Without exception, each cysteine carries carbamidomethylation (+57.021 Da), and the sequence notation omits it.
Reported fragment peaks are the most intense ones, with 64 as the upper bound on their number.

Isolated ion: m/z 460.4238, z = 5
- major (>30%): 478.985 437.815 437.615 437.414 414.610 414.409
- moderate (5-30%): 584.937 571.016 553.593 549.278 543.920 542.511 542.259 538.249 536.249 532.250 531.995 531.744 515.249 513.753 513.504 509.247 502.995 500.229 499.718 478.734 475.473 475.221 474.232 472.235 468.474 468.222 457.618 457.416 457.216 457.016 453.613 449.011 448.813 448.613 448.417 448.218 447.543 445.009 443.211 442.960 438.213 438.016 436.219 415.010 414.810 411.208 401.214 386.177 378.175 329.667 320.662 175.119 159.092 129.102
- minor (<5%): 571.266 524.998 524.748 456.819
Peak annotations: [(175.119, "y1"), (401.214, "y3"), (436.219, "y7++"), (472.235, "y12+++"), (515.249, "y13+++"), (553.593, "y14+++"), (414.409, "y17^5"), (437.414, "y18^5"), (320.662, "b5++"), (378.175, "b6++"), (499.718, "b9++"), (447.543, "b11+++"), (500.229, "b13+++"), (538.249, "b14+++"), (549.278, "y9-NH3++"), (456.819, "precursor-H2O^5"), (457.016, "precursor-NH3^5"), (159.092, "imm. W"), (414.610, "y17^5 isotope"), (414.810, "y17^5 2nd isotope"), (415.010, "y17^5 3rd isotope"), (437.615, "y18^5 isotope"), (437.815, "y18^5 2nd isotope"), (438.016, "y18^5 3rd isotope"), (457.216, "precursor-NH3^5 isotope"), (457.416, "precursor-NH3^5 2nd isotope"), (457.618, "precursor-NH3^5 3rd isotope")]
Interpretation: DDRPRDEGGWRSANREPER
Match confidence: 0.90
Molecular formula: C92H144N36O34
Calculated monoisotopic mass: 2297.0646 Da
Share of listed intensity explained: 62%
Backbone bonds with an ion: 12 of 18
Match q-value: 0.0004
Protein match: Eukaryotic translation initiation factor 3 subunit A (LOC113502878, A0A7E5WI27)
Location: 1002-1020
Order not shown by the fragments: R3-R5, W10-R11, R15-E16, P17-E18

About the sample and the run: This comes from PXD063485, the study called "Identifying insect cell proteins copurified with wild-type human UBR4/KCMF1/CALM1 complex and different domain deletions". The sample was sourced from Trichoplusia ni. Recorded for this sample: strain: High Five cells; material: purified recombinant human UBR4/KCMF1/CALM1 complex with copurified insect proteins; extract: HisTrap affinity and size-exclusion purification. Peptides were generated by digestion with Asp-N. Spectra were acquired by HCD fragmentation; the instrument was Orbitrap Exploris 480.